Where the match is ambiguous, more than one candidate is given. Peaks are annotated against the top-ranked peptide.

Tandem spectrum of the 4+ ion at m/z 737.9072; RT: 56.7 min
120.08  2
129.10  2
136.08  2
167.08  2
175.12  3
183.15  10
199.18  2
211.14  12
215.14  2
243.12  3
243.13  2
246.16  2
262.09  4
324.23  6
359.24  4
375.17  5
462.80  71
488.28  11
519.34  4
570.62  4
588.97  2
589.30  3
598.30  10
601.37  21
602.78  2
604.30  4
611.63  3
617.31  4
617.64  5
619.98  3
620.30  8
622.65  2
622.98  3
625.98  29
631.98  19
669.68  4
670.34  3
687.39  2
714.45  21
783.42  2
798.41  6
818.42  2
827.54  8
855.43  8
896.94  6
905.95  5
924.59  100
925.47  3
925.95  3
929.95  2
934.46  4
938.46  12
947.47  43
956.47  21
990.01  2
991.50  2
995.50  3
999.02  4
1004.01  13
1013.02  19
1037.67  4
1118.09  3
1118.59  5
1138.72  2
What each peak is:
* 175.12 = y1
* 246.16 = y2
* 359.24 = y3
* 488.28 = y4
* 601.37 = y5
* 714.45 = y6
* 827.54 = y7
* 924.59 = y8
* 462.80 = y8²⁺
* 1037.67 = y9
* 519.34 = y9²⁺
* 1138.72 = y10
* 262.09 = b2
* 375.17 = b3
* 687.39 = b6
* 818.42 = b7
* 798.41 = b14²⁺
* 855.43 = b15²⁺
* 570.62 = b15³⁺
* 905.95 = b16²⁺
* 604.30 = b16³⁺
* 956.47 = b17²⁺
* 1013.02 = b18²⁺
* 1118.09 = b20²⁺
* 783.42 = b21³⁺
* 896.94 = b16-H2O²⁺
* 947.47 = b17-H2O²⁺
* 1004.01 = b18-H2O²⁺
* 183.15 = int IP-CO
* 211.14 = int IP
* 215.14 = int TI
* 243.13 = int LE
* 324.23 = int IPL
* 1118.59 = b20²⁺ M+1
Assignment: TC(cam)LLKAMLNLHDGQNTTIPLLLEIAR
Confidence: very high, 99%
Close rivals: nothing close
Formula: C129H222N36O38S2
Matched intensity: 75%
Bond coverage: 16 of 25
Neutral mass: 2947.600 Da
Order not fixed by the main ion series: T1-C2, L4-A6, L8-Q14

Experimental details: Sample conditions: run type: standard. Precursor fragmentation: HCD. Material: synthetic peptides.